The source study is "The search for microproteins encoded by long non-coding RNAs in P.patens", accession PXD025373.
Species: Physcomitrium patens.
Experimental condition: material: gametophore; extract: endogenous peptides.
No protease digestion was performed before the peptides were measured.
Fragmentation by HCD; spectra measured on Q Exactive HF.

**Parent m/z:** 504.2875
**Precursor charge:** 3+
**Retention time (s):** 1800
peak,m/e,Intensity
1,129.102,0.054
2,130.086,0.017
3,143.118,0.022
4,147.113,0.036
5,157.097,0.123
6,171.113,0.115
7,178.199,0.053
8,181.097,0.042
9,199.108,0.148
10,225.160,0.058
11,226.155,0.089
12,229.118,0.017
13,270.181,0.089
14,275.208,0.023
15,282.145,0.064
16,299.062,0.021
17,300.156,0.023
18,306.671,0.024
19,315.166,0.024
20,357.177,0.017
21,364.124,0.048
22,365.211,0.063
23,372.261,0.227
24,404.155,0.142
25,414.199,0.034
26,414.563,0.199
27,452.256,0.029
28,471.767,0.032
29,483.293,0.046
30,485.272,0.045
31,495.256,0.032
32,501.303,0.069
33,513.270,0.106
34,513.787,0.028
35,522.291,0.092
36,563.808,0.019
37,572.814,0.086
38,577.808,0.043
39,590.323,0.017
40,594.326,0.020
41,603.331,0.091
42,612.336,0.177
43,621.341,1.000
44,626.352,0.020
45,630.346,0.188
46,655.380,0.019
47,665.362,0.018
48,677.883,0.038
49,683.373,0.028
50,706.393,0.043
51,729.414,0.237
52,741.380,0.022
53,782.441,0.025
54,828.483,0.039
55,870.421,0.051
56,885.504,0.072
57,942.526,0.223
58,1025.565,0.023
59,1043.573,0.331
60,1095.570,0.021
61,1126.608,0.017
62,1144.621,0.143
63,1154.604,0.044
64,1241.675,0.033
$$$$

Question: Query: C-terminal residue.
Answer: Lysine [K].

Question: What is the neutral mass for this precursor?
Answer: In daltons, 1509.841, from (m/z − 1.00728) × 3.

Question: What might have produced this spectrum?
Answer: VGLPTTGGVVEEPKK [99%]

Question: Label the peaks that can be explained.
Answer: 129.102 (a_2), 130.086 (y_1-NH3), 143.118 (int GL-CO), 147.113 (y_1), 157.097 (b_2), 171.113 (int GL), 181.097 (int PT-H2O), 199.108 (int PT), 226.155 (int PK), 229.118 (int VE), 270.181 (b_3), 275.208 (y_2), 282.145 (int PTT-H2O), 300.156 (int PTT), 306.671 (y_5-H2O^2), 315.166 (int TGGV), 357.177 (int PTTG), 365.211 (y_6^2), 372.261 (y_3), 414.199 (int PTTGG), 414.563 (y_12^3), 452.256 (y_13^3), 471.767 (y_9^2), 483.293 (y_4-H2O), 501.303 (y_4), 513.270 (int PTTGGV), 522.291 (y_10^2), 563.808 (y_11-H2O^2), 572.814 (y_11^2), 612.336 (y_5-H2O), 621.341 (y_12^2), 626.352 (b_7), 630.346 (y_5), 655.380 (a_8), 665.362 (b_8-H2O), 677.883 (y_13^2), 683.373 (b_8), 706.393 (y_14^2), 729.414 (y_6), 782.441 (b_9), 828.483 (y_7), 885.504 (y_8), 942.526 (y_9), 1025.565 (y_10-H2O), 1043.573 (y_10), 1126.608 (y_11-H2O), 1144.621 (y_11), 1241.675 (y_12)